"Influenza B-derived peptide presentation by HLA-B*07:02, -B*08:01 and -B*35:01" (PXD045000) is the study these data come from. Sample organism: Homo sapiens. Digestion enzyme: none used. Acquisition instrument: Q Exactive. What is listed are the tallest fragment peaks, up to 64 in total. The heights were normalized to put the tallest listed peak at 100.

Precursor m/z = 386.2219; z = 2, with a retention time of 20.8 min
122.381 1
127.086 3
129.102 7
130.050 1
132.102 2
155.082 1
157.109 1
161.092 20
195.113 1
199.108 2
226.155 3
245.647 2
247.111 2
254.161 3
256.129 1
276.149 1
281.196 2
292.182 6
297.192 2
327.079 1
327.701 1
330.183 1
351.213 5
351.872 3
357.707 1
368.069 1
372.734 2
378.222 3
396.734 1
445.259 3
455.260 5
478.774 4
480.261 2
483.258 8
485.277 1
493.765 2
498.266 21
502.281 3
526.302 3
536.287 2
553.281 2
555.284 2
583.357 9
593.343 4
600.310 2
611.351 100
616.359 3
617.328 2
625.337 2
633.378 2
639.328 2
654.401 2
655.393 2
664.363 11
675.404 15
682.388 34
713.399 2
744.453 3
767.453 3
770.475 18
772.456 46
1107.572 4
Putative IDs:
1) KPASGGLAA: 0.98
Mods: none; Precursor error: +0.8 ppm; Bonds covered: 5 of 8; Protein match: DNA mismatch repair protein Msh3 (MSH3, P20585); Protein positions: 5-13; Precursor neutral mass: 770.429 Da; Order not fixed by the main ion series: K1-P2, S4-G6
Peak identities:
122.381 1 n/a
127.086 3 n/a
129.102 7 n/a
130.050 1 n/a
132.102 2 n/a
155.082 1 n/a
157.109 1 n/a
161.092 20 y2
195.113 1 n/a
199.108 2 n/a
226.155 3 b2
245.647 2 n/a
247.111 2 n/a
254.161 3 n/a
256.129 1 internal PAS
276.149 1 n/a
281.196 2 n/a
292.182 6 n/a
297.192 2 b3
327.079 1 n/a
327.701 1 n/a
330.183 1 n/a
351.213 5 n/a
351.872 3 n/a
357.707 1 n/a
368.069 1 n/a
372.734 2 n/a
378.222 3 n/a
396.734 1 n/a
445.259 3 n/a
455.260 5 n/a
478.774 4 n/a
480.261 2 b6-H2O
483.258 8 internal PASGGL
485.277 1 n/a
493.765 2 n/a
498.266 21 b6
502.281 3 n/a
526.302 3 n/a
536.287 2 n/a
553.281 2 n/a
555.284 2 n/a
583.357 9 a7
593.343 4 b7-H2O
600.310 2 n/a
611.351 100 b7
616.359 3 n/a
617.328 2 n/a
625.337 2 n/a
633.378 2 n/a
639.328 2 n/a
654.401 2 n/a
655.393 2 n/a
664.363 11 n/a
675.404 15 n/a
682.388 34 b8
713.399 2 n/a
744.453 3 n/a
767.453 3 n/a
770.475 18 n/a
772.456 46 n/a
1107.572 4 n/a